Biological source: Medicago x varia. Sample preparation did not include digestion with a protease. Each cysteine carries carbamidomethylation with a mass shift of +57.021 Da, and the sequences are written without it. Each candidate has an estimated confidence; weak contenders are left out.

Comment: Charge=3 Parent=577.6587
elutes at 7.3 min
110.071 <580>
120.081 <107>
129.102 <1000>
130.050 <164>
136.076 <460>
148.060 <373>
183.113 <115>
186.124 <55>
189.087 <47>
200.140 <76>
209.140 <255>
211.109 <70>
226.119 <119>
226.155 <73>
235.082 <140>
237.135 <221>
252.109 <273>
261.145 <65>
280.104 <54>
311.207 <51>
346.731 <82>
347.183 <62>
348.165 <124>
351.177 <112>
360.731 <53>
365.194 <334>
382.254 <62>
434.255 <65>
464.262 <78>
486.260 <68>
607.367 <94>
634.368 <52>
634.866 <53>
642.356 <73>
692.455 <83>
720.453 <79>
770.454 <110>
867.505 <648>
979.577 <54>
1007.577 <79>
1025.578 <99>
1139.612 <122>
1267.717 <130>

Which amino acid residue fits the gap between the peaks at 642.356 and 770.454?
That is a gap of 128.098, so it matches lysine (K) (residue mass 128.095).

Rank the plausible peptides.
INHVKNGTPKRPGAIE, 99%

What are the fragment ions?
110.07 [immonium H], 130.05 [y1-H2O], 148.06 [y1], 200.14 [a2], 209.14 [HV-CO internal], 211.11 [b2-NH3], 226.12 [PGA internal], 226.16 [PK internal], 237.14 [HV internal], 252.11 [NH internal], 261.15 [y2], 347.18 [b3-H2O], 348.17 [b3-NH3], 351.18 [NHV internal], 365.19 [b3], 382.25 [PKR internal], 434.26 [y8++], 464.26 [b4], 486.26 [y5], 607.37 [PKRPGA internal], 642.36 [y6], 770.45 [y7], 867.51 [y8], 1025.58 [y10], 1139.61 [y11], 1267.72 [y12]

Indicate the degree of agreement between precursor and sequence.
The expected m/z is 577.6602, making the error -2.6 ppm.

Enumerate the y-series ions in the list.
y1, y2, y5, y6, y7, y8, y10, y11 and y12.

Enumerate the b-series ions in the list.
b3 and b4.

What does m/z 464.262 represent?
At m/z 464.262 the ion is b4, which denotes the first 4 residues (INHV), charge 1+.